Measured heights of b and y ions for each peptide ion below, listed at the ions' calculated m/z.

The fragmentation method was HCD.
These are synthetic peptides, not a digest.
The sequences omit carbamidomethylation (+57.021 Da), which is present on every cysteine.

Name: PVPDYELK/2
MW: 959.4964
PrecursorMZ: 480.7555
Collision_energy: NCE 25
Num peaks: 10
147.113 5 y1
197.128 43 b2
260.197 4 y2
382.695 19 y6 2+
432.229 1 y7 2+
552.303 4 y4
667.330 1 y5
701.314 2 b6
764.383 100 y6
863.451 3 y7

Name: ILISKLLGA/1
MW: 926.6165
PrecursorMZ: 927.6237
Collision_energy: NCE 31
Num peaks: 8
227.175 37 b2
340.259 22 b3
427.292 16 b4
501.340 11 y5
555.386 40 b5
588.372 20 y6
668.471 100 b6
781.555 49 b7

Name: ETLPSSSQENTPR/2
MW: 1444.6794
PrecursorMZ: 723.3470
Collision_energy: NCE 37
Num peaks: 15
175.119 3 y1
231.098 14 b2
272.172 16 y2
372.685 1 y6 2+
373.219 5 y3
416.201 1 y7 2+
487.262 12 y4
551.760 17 y10 2+
616.305 11 y5
744.363 9 y6
831.396 22 y7
918.428 35 y8
1005.460 50 y9
1102.512 100 y10
1215.596 3 y11

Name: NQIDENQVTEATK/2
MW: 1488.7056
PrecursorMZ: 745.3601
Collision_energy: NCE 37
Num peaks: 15
147.113 10 y1
243.109 100 b2
248.160 17 y2
319.198 20 y3
356.193 16 b3
448.240 14 y4
471.220 4 b4
549.288 51 y5
600.262 7 b5
648.356 18 y6
776.415 6 y7
890.458 15 y8
1019.500 12 y9
1134.527 38 y10
1247.611 18 y11

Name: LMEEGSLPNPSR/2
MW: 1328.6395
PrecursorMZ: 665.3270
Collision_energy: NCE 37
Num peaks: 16
175.119 11 y1
245.132 24 b2
262.151 2 y2
359.204 21 y3
374.174 7 b3
473.247 5 y4
503.217 1 b4
570.299 100 y5
647.271 1 b6
683.383 17 y6
770.416 16 y7
827.437 60 y8
956.480 40 y9
1068.503 4 b10
1085.522 51 y10
1216.563 7 y11

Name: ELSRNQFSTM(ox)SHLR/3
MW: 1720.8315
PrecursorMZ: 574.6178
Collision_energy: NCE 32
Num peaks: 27
175.119 47 y1
213.135 8 y3 2+
243.134 14 b2
256.651 9 y4 2+
288.203 27 y2
330.166 14 b3
330.168 14 y5 2+
364.688 14 b6 2+
380.692 28 y6 2+
425.262 32 y3
438.222 5 b7 2+
497.742 5 y8 2+
512.294 95 y4
600.310 21 b5
618.793 2 y10 2+
659.329 51 y5
696.844 5 y11 2+
717.825 3 b12 2+
728.369 76 b6
740.360 100 y12 2+
760.377 59 y6
796.902 18 y13 2+
847.409 78 y7
875.437 22 b7
962.469 15 b8
994.477 11 y8
1063.517 20 b9

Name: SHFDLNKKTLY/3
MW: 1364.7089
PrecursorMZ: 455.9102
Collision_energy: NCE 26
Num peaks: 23
182.081 73 y1
225.098 72 b2
295.165 5 y2
326.705 4 y5 2+
372.167 9 b3
383.727 9 y6 2+
396.213 1 y3
440.269 55 y7 2+
485.759 11 b8 2+
487.194 50 b4
497.782 7 y8 2+
524.308 15 y4
536.283 17 b9 2+
571.316 100 y9 2+
592.825 64 b10 2+
600.278 14 b5
639.846 8 y10 2+
652.403 13 y5
714.321 5 b6
766.446 5 y6
842.416 3 b7
879.530 1 y7
970.510 1 b8

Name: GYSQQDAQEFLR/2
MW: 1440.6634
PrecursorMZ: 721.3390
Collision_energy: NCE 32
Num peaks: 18
175.119 36 y1
221.092 46 b2
288.203 21 y2
308.124 14 b3
435.271 35 y3
436.183 5 b4
503.751 3 y8 2+
564.241 2 b5
564.314 40 y4
567.781 2 y9 2+
611.297 3 y10 2+
692.373 40 y5
750.305 1 b7
763.410 69 y6
878.437 100 y7
1006.495 96 y8
1134.554 15 y9
1221.586 27 y10

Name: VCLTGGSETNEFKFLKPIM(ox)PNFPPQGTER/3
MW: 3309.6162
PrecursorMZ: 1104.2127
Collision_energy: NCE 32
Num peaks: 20
175.119 17 y1
260.106 100 b2
373.190 22 b3
462.231 8 y4
474.238 10 b4
588.281 4 b6
645.301 5 y11 2+
687.342 8 y6
750.369 10 y13 2+
784.395 57 y7
814.417 7 y14 2+
931.463 12 y8
1008.540 6 y17 2+
1082.075 5 y18 2+
1142.559 57 y10
1254.141 7 y21 2+
1289.594 8 y11
1312.648 6 b23 2+
1362.178 6 y23 2+
1499.731 30 y13

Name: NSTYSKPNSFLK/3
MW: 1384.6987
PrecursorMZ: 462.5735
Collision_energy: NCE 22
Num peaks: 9
147.113 11 y1
202.082 12 b2
303.130 2 b3
417.248 4 y7 2+
460.764 23 y8 2+
542.295 100 y9 2+
592.819 43 y10 2+
636.335 32 y11 2+
705.393 12 y6